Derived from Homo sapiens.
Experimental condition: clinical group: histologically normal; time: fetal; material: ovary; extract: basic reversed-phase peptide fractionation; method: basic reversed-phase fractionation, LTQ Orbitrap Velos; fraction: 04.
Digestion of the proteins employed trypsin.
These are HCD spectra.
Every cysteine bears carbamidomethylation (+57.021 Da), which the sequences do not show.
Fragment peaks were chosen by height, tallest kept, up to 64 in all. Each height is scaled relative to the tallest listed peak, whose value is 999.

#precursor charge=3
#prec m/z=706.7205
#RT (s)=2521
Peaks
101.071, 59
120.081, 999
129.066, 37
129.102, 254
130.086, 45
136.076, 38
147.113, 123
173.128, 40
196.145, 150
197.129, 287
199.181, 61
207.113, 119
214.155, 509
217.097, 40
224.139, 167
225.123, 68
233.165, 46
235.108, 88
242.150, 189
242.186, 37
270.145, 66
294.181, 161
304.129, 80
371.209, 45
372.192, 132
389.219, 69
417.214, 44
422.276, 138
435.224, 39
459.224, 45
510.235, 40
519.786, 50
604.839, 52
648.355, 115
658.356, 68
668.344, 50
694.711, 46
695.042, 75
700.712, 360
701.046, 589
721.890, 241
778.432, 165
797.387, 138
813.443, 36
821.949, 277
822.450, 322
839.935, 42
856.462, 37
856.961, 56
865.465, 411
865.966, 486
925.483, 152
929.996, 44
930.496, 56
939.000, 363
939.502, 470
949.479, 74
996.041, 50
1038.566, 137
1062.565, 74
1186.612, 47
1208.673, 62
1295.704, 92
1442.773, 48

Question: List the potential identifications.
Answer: QLFSSLFSGILKEMDKFK
Match probability: 0.99

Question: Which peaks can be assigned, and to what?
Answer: imm. F at 120.081; parent-NH3(3+) at 701.046; a2 at 214.155; y15(2+) isotope at 865.966; y16(2+) isotope at 939.502; y15(2+) at 865.465; y16(2+) at 939.000; parent-H2O(3+) at 700.712; y14(2+) isotope at 822.450; y14(2+) at 821.949; y1-H2O at 129.102; y12(2+) at 721.890; b2 at 242.150; b2-H2O at 224.139; y13(2+) at 778.432; y2 at 294.181; y7 at 925.483; y6 at 797.387; y3 at 422.276; y8 at 1038.566; b3-NH3 at 372.192; y1 at 147.113; FS-CO internal at 207.113; y11(2+) at 648.355; y11 at 1295.704; FS internal at 235.108; b10-H2O at 1062.565; b9-H2O at 949.479; b3 at 389.219; b2-NH3 at 225.123; b6-H2O at 658.356; y10 at 1208.673; a1 at 101.071; y16-H2O(2+) isotope at 930.496; y15-H2O(2+) isotope at 856.961; y10(2+) at 604.839; y5 at 668.344; y8(2+) at 519.786; y12 at 1442.773; b4-NH3 at 459.224; b3-H2O at 371.209; y1-NH3 at 130.086; y16-H2O(2+) at 929.996; b15-H2O(2+) at 839.935; FS-H2O internal at 217.097; LFSS internal at 435.224; y15-H2O(2+) at 856.462; LK internal at 242.186

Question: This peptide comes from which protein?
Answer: DNA-dependent protein kinase catalytic subunit (PRKDC, P78527), residues 2807 to 2824.